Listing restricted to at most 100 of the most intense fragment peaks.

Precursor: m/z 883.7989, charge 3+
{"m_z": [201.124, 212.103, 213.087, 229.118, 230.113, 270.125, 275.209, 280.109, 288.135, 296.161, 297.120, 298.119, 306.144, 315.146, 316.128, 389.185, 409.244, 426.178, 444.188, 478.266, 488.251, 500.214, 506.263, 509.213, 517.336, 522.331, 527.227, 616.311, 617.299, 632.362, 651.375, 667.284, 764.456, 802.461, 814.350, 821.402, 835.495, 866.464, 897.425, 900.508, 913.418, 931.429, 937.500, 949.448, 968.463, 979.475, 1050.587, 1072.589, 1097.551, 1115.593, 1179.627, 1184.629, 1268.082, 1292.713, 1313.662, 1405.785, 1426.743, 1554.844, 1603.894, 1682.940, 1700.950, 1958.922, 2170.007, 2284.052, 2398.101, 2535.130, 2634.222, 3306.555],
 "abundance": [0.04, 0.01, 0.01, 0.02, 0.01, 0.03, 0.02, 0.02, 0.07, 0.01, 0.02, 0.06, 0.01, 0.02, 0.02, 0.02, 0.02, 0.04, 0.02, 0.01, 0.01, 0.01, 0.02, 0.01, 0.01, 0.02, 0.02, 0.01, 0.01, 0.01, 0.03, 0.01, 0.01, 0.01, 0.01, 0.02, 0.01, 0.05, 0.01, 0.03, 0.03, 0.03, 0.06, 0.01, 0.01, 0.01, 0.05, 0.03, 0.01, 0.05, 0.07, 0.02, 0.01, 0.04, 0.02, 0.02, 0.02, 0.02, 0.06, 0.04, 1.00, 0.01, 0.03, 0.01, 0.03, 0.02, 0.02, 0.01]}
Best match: EWQTGTFVPPTLIELASFDELKK
Chance of being right: 0.99
Mods: none
Chemical formula: C124H189N27O37
Calculated mass: 2648.3738 Da
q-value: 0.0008
Peak annotations:
275.209  y2
517.336  y4
632.362  y5
866.464  y7
937.500  y8
1050.587  y9
1179.627  y10
1292.713  y11
1405.785  y12
1603.894  y14
1700.950  y15
900.508  y16++
316.128  b2
444.188  b3
949.448  b8
1682.940  y15-H2O
298.119  b2-H2O
426.178  b3-H2O
527.227  b4-H2O
931.429  b8-H2O
288.135  a2
212.103  int(QT-H2O)
230.113  int(QT)
296.161  int(PPT)
306.144  int(GTF)
315.146  int(WQ)
409.244  int(PPTL)
522.331  int(PPTLI)
651.375  int(PPTLIE)

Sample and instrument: The sample material stems from Enterobacter cloacae. Sample conditions: strain: ATCC 23355; material: cell lysate; extract: streptavidin enrichment of click-labelled proteins. Digestion protease: trypsin. The mass spectrometer was Q Exactive Plus. These are deconvoluted peaks, so an ion of higher charge, the precursor included, can appear at its 1+ m/z.